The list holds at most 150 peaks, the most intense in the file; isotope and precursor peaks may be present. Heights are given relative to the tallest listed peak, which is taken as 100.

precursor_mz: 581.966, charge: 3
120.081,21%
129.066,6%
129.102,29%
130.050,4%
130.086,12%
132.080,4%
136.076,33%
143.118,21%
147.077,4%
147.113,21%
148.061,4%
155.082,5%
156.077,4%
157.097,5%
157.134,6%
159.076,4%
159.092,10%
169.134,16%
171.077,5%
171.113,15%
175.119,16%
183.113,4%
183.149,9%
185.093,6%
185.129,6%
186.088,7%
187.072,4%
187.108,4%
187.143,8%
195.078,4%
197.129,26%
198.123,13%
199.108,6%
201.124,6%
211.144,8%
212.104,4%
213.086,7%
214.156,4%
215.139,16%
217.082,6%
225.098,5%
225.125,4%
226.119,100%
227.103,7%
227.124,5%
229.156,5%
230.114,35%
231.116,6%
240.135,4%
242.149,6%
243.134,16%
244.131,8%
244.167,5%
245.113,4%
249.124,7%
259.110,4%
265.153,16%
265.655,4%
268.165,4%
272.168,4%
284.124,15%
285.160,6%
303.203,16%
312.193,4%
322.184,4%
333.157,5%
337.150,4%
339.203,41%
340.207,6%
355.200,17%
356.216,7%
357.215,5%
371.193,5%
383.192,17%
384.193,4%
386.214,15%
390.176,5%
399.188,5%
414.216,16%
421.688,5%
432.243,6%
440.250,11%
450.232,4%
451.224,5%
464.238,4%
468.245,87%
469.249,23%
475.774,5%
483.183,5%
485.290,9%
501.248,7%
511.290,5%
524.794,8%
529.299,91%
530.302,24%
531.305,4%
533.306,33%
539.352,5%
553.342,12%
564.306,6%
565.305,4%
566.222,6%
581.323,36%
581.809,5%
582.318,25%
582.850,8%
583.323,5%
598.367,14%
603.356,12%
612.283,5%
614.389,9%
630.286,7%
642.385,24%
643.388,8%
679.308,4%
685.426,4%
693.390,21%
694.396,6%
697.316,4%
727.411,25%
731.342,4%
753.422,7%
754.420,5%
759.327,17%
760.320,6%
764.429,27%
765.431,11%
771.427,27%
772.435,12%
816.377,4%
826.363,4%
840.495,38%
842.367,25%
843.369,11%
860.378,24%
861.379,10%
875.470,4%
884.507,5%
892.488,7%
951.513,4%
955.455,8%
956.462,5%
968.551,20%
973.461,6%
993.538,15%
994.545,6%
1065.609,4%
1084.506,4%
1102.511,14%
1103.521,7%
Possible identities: {"YIHSEETLEIPEGVK": "99%"}
Mods: none
Theoretical neutral mass: 1742.8727 Da
Bond coverage: 11 of 14
Observed mass: 1742.876 Da
Peak identities: 147.113 y1 | 303.203 y3 | 432.243 y4 | 529.299 y5 | 265.153 y5(2+) | 642.385 y6 | 771.427 y7 | 386.214 y7(2+) | 884.507 y8 | 414.216 b3 | 501.248 b4 | 630.286 b5 | 759.327 b6 | 860.378 b7 | 973.461 b8 | 1102.511 b9 | 129.102 y1-H2O | 130.086 y1-NH3 | 229.156 y2-NH3 | 511.290 y5-H2O | 753.422 y7-H2O | 612.283 b5-H2O | 842.367 b7-H2O | 421.688 b7-H2O(2+) | 955.455 b8-H2O | 1084.506 b9-H2O | 284.124 internal-PEG | 356.216 internal-LEI | 383.192 internal-PEGV | 483.183 internal-HSEE | 136.076 Y immonium | 265.655 y5(2+) isotope | 384.193 internal-PEGV isotope | 530.302 y5 isotope | 531.305 y5 2nd isotope | 643.388 y6 isotope | 754.420 y7-H2O isotope | 772.435 y7 isotope | 843.369 b7-H2O isotope | 861.379 b7 isotope | 956.462 b8-H2O isotope | 1103.521 b9 isotope

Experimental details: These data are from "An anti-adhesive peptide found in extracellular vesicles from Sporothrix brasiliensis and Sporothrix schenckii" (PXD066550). This sample is of Sporothrix sp. origin. Digestion protease: trypsin. Note that the data were acquired on Orbitrap Exploris 480 with HCD fragmentation.